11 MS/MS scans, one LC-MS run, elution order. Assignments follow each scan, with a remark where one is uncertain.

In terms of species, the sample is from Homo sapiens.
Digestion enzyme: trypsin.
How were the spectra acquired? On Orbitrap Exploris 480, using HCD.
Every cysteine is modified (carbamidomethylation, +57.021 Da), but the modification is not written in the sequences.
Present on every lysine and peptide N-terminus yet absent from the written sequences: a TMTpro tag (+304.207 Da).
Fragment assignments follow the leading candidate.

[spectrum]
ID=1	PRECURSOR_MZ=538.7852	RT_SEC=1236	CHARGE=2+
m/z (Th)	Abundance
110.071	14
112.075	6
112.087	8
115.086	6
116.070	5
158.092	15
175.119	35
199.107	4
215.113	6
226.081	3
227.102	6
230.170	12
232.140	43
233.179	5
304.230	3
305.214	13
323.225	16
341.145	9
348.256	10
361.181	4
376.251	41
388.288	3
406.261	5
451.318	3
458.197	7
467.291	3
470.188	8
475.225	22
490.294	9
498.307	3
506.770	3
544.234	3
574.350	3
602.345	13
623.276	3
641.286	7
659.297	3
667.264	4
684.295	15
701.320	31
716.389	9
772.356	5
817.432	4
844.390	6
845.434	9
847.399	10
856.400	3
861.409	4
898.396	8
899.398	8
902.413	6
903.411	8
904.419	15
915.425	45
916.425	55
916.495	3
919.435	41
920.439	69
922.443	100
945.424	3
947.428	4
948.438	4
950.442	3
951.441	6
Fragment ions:
112.09  R-NH3 immonium
158.09  y1-NH3
175.12  y1
215.11  y2-NH3
232.14  y2
305.21  tag ion
341.15  internal-PEN
348.26  a1
361.18  y3
376.25  b1
458.20  y4-NH3
470.19  internal-PENE
475.23  y4
574.35  a3
602.35  b3
684.30  y6-NH3
701.32  y6
716.39  b4
817.43  a5
845.43  b5
Top hit: APENEGR
ID confidence: 0.98
Other contenders: -
Chemical formula: C38[13C]7H74N12[15N]2O16; Share of listed intensity explained: 36%; Neutral mass: 1075.556 Da

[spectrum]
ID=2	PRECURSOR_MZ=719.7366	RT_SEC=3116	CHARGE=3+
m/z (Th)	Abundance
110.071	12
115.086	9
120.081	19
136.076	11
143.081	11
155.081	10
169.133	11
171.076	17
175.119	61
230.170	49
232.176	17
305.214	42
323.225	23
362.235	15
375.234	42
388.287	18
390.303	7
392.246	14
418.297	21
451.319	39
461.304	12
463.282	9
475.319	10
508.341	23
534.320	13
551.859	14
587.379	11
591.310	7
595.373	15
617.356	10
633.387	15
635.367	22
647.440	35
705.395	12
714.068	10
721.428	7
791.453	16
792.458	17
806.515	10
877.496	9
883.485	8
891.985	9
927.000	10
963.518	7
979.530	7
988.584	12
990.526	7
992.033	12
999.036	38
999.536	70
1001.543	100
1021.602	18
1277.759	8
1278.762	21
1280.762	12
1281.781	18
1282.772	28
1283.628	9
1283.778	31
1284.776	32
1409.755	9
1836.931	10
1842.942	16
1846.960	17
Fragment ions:
175.12  y1
305.21  tag ion
375.23  y3
392.25  b1
463.28  b2
534.32  b3
591.31  y5
617.36  b4-H2O
635.37  b4
714.07  prec-NH3 3+
791.45  internal-QEKT
877.50  b6
883.49  y13 2+
891.99  b11 2+
1409.76  y9
Top hit: SAATLQ[Deamidated]QEKTDTVR
ID confidence: 0.95
Other contenders: -
Chemical formula: C79[13C]14H159N21[15N]4O32; Share of listed intensity explained: 23%; Neutral mass: 2156.188 Da

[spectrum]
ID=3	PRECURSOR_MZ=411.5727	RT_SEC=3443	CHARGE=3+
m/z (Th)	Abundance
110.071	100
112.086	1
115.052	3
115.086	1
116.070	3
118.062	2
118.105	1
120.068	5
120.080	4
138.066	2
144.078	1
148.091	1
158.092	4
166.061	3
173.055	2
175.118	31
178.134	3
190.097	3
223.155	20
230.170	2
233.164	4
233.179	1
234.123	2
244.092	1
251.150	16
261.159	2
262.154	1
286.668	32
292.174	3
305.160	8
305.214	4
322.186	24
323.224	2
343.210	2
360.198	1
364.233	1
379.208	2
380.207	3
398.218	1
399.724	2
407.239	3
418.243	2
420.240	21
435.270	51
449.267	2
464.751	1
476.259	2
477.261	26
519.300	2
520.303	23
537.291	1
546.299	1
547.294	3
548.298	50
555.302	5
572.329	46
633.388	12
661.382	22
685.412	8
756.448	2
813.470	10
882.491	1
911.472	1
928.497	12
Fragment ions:
110.07  H immonium
112.09  R-NH3 immonium
120.08  F immonium
158.09  y1-NH3
175.12  y1
223.16  internal-IH-CO
233.16  internal-IF-CO
251.15  internal-IH
261.16  internal-IF
286.67  y4 2+
305.16  y2-NH3
305.21  tag ion
322.19  y2
343.21  y5 2+
364.23  internal-IHI
379.21  internal-GAIH
398.22  internal-HIF
399.72  b5 2+
407.24  y7 2+
418.24  y3-NH3
420.24  b1
435.27  y3
449.27  a2
477.26  b2
520.30  a3
548.30  b3
555.30  y4-NH3
572.33  y4
633.39  a4
661.38  b4
685.41  y5
756.45  y6
813.47  y7
Top hit: N[Deamidated]GAIHIFR
ID confidence: 0.99
Other contenders: -
Chemical formula: C50[13C]7H90N14[15N]2O14; Share of listed intensity explained: 89%; Neutral mass: 1231.696 Da

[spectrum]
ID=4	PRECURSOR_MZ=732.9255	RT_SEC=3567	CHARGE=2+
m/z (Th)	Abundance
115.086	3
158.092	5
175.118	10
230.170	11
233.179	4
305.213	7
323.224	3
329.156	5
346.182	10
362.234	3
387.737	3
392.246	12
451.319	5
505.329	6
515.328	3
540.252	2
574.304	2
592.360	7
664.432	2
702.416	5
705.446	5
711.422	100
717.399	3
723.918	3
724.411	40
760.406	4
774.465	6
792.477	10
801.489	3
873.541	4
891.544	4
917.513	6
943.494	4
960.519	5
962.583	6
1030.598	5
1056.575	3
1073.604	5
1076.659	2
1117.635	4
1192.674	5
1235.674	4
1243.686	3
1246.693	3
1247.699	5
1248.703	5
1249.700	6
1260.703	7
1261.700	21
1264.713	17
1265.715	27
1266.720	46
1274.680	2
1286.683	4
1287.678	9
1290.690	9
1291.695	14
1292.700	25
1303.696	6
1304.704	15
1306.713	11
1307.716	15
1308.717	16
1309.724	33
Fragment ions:
158.09  y1-NH3
175.12  y1
305.21  tag ion
329.16  y4-NH3
346.18  y4
392.25  b1
505.33  b2
574.30  y6
592.36  b3
705.45  b4
723.92  prec-H2O 2+
724.41  prec-NH3 2+
760.41  y8
774.47  b5-H2O
792.48  b5
873.54  b6-H2O
891.54  b6
943.49  y10-NH3
960.52  y10
962.58  b7
1056.58  y11-NH3
1073.60  y11
Top hit: SISISVAR[Deamidated]GGGR
ID confidence: 0.90
Other contenders: -
Chemical formula: C55[13C]7H110N18[15N]2O20; Share of listed intensity explained: 26%; Neutral mass: 1463.836 Da

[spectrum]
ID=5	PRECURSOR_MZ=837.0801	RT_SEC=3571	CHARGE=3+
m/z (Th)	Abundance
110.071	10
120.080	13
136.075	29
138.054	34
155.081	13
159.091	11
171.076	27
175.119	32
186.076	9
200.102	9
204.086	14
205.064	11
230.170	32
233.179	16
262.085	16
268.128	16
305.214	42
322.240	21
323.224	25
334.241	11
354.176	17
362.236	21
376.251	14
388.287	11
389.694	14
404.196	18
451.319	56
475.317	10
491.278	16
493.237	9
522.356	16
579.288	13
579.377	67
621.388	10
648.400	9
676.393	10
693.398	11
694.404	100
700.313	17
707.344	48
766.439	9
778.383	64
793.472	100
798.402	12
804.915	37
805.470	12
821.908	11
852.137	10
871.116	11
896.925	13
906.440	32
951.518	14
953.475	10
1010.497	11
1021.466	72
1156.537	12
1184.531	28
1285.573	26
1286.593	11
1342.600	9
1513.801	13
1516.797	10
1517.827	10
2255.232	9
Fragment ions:
136.08  Y immonium
200.10  internal-QA
205.06  internal-GM[Oxidation]
262.09  internal-GGM[Oxidation]
305.21  tag ion
334.24  a1
362.24  b1
451.32  y1
522.36  y2
579.29  b3
579.38  y3
676.39  y4-H2O
694.40  y4
707.34  b4
778.38  b5
793.47  y5
906.44  b6
1021.47  b7
1156.54  a8
1184.53  b8
1285.57  b9
1342.60  b10
Top hit: GGCQAQDYTGGM[Oxidation]GIVN[Deamidated]GAK
ID confidence: 0.90
Other contenders: -
Chemical formula: C92[13C]14H171N25[15N]4O36S2; Share of listed intensity explained: 56%; Neutral mass: 2508.218 Da

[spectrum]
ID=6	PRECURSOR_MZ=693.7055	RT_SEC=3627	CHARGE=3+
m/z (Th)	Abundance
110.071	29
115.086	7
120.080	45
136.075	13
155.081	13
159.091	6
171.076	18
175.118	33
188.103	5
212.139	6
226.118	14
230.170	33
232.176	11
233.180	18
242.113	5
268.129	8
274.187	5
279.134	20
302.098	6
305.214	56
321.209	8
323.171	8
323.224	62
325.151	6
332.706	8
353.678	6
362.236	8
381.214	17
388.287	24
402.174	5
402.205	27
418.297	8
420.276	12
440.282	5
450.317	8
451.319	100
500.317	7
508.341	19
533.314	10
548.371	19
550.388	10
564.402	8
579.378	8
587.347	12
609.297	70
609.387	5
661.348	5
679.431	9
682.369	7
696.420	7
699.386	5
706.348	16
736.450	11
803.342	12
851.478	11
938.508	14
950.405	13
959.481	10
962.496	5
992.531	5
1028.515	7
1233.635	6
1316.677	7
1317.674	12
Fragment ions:
302.10  internal-N[Deamidated]GE
305.21  tag ion
323.17  internal-PPQ
451.32  y1
550.39  y2
609.30  b3
679.43  y3
706.35  b4
736.45  y4
851.48  y5
938.51  y6
1028.52  b7
Top hit: SCGPPPQLSN[Deamidated]GEVK
ID confidence: 0.90
Other contenders: -
Chemical formula: C77[13C]14H149N19[15N]4O29S; Share of listed intensity explained: 32%; Neutral mass: 2078.095 Da

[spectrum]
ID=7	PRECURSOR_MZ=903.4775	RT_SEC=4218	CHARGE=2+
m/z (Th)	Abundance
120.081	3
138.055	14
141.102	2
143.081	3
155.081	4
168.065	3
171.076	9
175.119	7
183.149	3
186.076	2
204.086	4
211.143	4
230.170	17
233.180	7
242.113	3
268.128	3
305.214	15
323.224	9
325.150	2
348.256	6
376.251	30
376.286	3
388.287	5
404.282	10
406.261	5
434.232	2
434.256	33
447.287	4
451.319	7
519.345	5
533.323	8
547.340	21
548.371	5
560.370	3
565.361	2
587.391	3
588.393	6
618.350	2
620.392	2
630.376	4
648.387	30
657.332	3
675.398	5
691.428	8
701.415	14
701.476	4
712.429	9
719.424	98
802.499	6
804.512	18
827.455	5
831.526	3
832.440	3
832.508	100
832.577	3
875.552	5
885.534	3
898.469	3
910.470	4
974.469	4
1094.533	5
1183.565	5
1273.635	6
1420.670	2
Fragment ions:
120.08  F immonium
305.21  tag ion
376.29  a1
404.28  b1
451.32  y1
533.32  b2
565.36  y2
630.38  b3
712.43  y3
827.46  y4
1094.53  b7
1273.64  y8
Top hit: VEPYGEN[Deamidated]FNK
ID confidence: 0.85
Other contenders: -
Chemical formula: C70[13C]14H126N14[15N]4O25; Share of listed intensity explained: 13%; Neutral mass: 1804.940 Da

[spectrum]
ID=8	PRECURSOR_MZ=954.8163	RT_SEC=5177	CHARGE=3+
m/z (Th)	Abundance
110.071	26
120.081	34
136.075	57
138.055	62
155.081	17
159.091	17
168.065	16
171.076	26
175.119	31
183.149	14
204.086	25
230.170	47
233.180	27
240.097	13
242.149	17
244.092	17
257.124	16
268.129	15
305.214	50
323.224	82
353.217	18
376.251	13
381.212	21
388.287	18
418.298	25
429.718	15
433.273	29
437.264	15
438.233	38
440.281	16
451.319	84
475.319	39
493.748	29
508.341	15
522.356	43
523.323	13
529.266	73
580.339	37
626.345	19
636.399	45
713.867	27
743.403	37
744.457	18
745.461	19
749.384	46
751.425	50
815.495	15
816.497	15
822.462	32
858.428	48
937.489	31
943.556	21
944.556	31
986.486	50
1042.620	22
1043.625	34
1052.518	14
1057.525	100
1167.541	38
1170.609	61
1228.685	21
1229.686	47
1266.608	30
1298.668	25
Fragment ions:
120.08  F immonium
136.08  Y immonium
242.15  internal-LQ
244.09  internal-DQ
257.12  internal-QQ
305.21  tag ion
433.27  b1
451.32  y1
522.36  y2
580.34  b2
636.40  y3
743.40  b3
751.43  y4
822.46  y5
858.43  b4
937.49  y6
986.49  b5
1052.52  y7
1057.53  b6
1167.54  y8
1170.61  b7
1266.61  y9
1298.67  b8
Top hit: QFYDQALQQAVVDDDAN[Deamidated]NAK
ID confidence: 0.98
Other contenders: -
Chemical formula: C112[13C]14H194N28[15N]4O43; Share of listed intensity explained: 46%; Neutral mass: 2861.427 Da

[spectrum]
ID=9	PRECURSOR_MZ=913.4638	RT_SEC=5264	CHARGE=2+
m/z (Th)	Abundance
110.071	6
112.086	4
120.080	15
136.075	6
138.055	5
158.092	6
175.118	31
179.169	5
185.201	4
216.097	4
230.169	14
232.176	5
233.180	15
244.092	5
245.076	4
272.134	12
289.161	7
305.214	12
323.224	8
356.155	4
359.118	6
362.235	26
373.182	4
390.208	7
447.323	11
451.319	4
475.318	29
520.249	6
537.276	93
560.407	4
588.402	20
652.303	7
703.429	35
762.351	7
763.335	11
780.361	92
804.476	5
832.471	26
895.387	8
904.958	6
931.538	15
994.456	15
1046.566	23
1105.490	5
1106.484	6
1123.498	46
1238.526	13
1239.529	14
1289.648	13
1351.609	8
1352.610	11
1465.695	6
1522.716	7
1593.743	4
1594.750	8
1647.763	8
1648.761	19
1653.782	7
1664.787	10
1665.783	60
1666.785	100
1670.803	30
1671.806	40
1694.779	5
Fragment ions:
112.09  R-NH3 immonium
120.08  F immonium
158.09  y1-NH3
175.12  y1
216.10  internal-TN
244.09  internal-N[Deamidated]Q
245.08  internal-DE
272.13  y2-NH3
289.16  y2
305.21  tag ion
359.12  internal-N[Deamidated]QD
362.24  b1
373.18  y3-NH3
390.21  y3
447.32  a2
475.32  b2
520.25  y4-NH3
537.28  y4
560.41  a3
588.40  b3
652.30  y5
703.43  b4
762.35  y6-H2O
763.34  y6-NH3
780.36  y6
804.48  a5
832.47  b5
895.39  y7
904.96  prec-NH3 2+
931.54  b6
994.46  y8
1046.57  b7
1105.49  y9-H2O
1106.48  y9-H2O isotope
1123.50  y9
1238.53  y10
1239.53  y10 isotope
1289.65  b9
1351.61  y11
1352.61  y11 isotope
Top hit: GLIDEVN[Deamidated]QDFTNR
ID confidence: 0.99
Other contenders: -
Chemical formula: C72[13C]7H125N19[15N]2O28; Share of listed intensity explained: 64%; Neutral mass: 1824.913 Da

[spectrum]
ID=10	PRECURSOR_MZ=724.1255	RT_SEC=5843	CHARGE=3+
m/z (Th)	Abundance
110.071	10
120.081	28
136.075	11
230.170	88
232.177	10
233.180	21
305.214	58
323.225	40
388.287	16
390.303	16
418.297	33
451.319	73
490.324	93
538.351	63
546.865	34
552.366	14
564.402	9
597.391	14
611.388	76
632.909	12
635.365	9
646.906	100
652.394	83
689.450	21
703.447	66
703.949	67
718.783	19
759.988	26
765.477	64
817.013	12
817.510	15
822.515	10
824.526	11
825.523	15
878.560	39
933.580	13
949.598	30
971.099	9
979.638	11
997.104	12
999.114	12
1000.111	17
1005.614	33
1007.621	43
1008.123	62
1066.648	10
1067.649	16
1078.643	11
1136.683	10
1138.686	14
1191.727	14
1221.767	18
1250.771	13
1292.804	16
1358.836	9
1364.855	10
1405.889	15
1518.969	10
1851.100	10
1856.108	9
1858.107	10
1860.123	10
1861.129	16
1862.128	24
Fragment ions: nothing assigned
Top hit: none found
Neutral mass: 2169.355 Da

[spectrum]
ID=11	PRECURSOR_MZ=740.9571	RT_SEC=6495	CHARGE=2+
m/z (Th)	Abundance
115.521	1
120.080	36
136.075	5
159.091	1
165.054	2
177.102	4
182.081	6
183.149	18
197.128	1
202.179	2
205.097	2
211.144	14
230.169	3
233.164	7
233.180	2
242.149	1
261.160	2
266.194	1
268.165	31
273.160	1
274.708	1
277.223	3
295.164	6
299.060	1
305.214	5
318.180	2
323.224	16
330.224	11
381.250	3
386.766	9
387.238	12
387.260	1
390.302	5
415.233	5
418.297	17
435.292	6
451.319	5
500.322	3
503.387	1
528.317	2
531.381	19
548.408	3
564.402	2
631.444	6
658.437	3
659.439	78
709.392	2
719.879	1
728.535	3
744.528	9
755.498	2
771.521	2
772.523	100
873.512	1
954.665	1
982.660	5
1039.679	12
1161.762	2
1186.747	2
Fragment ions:
120.08  F immonium
136.08  Y immonium
177.10  internal-GF-CO
182.08  y1
183.15  internal-LP-CO
205.10  internal-GF
211.14  internal-LP
233.16  internal-FL-CO
242.15  internal-LQ
261.16  internal-FL
268.17  internal-PLG
295.16  y2
305.21  tag ion
318.18  internal-LGF
381.25  internal-LPLG
390.30  a1
415.23  internal-PLGF
418.30  b1
503.39  a2
528.32  internal-PLGFL
531.38  b2
631.44  a3
659.44  b3
709.39  y6
744.53  a4
755.50  b4-NH3
772.52  b4
954.67  a6
982.66  b6
1039.68  b7
1186.75  b8
Top hit: LLQLPLGFLY
ID confidence: 0.99
Other contenders: -
Chemical formula: C68[13C]7H118N12[15N]2O16; Share of listed intensity explained: 80%; Neutral mass: 1479.900 Da